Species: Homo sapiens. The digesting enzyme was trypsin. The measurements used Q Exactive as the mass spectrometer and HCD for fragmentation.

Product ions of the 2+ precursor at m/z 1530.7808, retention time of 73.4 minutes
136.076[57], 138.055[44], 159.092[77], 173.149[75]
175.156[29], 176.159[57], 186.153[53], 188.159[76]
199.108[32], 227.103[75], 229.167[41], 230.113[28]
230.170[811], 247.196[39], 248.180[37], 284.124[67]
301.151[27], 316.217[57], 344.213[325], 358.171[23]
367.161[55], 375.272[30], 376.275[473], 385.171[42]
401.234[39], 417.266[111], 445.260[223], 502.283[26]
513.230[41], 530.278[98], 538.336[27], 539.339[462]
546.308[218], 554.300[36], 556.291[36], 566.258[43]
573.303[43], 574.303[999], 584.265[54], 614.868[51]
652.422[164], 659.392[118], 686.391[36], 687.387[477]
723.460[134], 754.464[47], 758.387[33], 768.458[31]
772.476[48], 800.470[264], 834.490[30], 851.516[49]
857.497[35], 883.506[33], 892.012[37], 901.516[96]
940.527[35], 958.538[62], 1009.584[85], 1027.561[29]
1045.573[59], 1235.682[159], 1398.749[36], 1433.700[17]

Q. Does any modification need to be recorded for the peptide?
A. The answer is yes: a TMT 6/10/11-plex tag on the N-terminus and a TMT 6/10/11-plex tag on K23.

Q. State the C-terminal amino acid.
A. It is lysine (K).

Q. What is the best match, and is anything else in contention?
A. [TMT6plex]-NTEILTGSWSDQTYPEGTQAIYK[TMT6plex] (99%)

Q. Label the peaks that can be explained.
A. y(1) (376.275) | y(2) (539.339) | y(3) (652.422) | y(4) (723.460) | y(5) (851.516) | y(7) (1009.584) | y(9) (1235.682) | y(10) (1398.749) | b(1) (344.213) | b(2) (445.260) | b(3) (574.303) | b(4) (687.387) | b(5) (800.470) | b(6) (901.516) | b(7) (958.538) | b(8) (1045.573) | b(11) (1433.700) | y(5)-NH3 (834.490) | b(3)-H2O (556.291) | b(6)-H2O (883.506) | b(7)-H2O (940.527) | b(8)-H2O (1027.561) | a(1) (316.217) | a(2) (417.266) | a(3) (546.308) | a(4) (659.392) | a(5) (772.476) | int. PE-CO (199.108) | int. PE (227.103) | int. QT (230.113) | int. PEG (284.124) | int. TQA (301.151) | int. GTQA (358.171) | int. PEGT (385.171) | int. PEGTQ (513.230) | int. PEGTQA (584.265) | Imm-Y (136.076) | Imm-W (159.092) | whole tag (230.170)

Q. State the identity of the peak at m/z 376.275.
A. The peak at m/z 376.275 is assigned to y(1), which represents the last residue (K), charge 1+.

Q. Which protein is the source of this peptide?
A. Complement factor H (CFH, P08603), residues 29 to 51.

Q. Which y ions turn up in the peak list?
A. y1, y2, y3, y4, y5, y7, y9 and y10.

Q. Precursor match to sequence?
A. Expected m/z 1530.7819; deviation -0.7 ppm.